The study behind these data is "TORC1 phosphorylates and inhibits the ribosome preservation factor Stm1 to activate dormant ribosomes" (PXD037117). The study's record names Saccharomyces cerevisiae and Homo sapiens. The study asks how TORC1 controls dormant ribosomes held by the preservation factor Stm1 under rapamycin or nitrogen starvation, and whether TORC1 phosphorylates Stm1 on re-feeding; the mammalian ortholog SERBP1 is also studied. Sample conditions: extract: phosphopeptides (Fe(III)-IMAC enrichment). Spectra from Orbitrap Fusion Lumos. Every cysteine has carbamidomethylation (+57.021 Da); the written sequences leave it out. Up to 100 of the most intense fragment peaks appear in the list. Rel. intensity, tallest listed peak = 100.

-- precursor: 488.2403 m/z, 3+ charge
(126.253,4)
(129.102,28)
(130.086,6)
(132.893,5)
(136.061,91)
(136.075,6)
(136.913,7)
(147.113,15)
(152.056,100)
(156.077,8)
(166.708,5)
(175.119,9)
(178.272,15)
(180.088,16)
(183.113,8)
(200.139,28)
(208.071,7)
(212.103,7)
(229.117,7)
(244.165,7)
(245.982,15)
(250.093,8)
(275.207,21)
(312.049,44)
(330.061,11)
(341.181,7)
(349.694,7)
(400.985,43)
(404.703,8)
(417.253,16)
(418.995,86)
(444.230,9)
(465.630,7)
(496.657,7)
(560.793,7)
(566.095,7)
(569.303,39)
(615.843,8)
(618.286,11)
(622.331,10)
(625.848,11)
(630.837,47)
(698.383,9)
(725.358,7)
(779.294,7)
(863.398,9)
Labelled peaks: none
Proposed peptide: no confident match
Observed mass: 1461.699 Da